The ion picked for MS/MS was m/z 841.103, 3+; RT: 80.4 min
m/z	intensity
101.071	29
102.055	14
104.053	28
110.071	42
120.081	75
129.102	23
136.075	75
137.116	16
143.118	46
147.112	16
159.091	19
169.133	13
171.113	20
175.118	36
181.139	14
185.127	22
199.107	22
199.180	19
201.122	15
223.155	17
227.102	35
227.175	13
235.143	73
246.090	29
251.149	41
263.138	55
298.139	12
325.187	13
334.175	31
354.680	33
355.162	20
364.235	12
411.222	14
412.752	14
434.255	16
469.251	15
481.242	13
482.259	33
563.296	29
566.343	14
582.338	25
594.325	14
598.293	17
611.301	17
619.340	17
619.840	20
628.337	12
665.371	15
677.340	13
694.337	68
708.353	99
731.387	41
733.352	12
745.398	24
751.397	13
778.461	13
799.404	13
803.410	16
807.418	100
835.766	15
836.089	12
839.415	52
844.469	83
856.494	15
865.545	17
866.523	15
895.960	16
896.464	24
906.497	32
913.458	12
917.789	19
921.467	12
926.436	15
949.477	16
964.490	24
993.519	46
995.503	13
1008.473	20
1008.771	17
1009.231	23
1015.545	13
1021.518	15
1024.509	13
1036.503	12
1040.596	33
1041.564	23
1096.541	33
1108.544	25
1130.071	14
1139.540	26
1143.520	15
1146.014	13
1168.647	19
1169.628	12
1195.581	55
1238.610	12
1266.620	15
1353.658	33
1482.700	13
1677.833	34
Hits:
#1 VYAFLHIPVQSASDSVLMEMKR | 0.99
Modifications: none | Elemental formula: C113H181N29O32S2 | Explained intensity: 55% | Bond coverage: 18 of 21
Fragment assignments: 175.118 y1, 434.255 y3, 563.296 y4, 694.337 y5, 807.418 y6, 906.497 y7, 993.519 y8, 1108.544 y9, 1195.581 y10, 598.293 y10++, 1266.620 y11, 1353.658 y12, 1677.833 y15, 839.415 y15++, 895.960 y16++, 964.490 y17++, 1130.071 y20++, 263.138 b2, 334.175 b3, 481.242 b4, 594.325 b5, 731.387 b6, 844.469 b7, 1040.596 b9, 1168.647 b10, 628.337 b11++, 619.340 b11-H2O++, 619.840 b11-NH3++, 799.404 b15-H2O++, 235.143 a2, 223.155 internal-LH-CO, 251.149 internal-LH, 325.187 internal-PVQ, 364.235 internal-LHI, 101.071 Q immonium, 102.055 E immonium, 104.053 M immonium, 110.071 H immonium, 120.081 F immonium, 136.075 Y immonium, 896.464 y16++ 13C

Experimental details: The sample was obtained from Homo sapiens. Proteins were cut into peptides with trypsin. Fragmentation | HCD.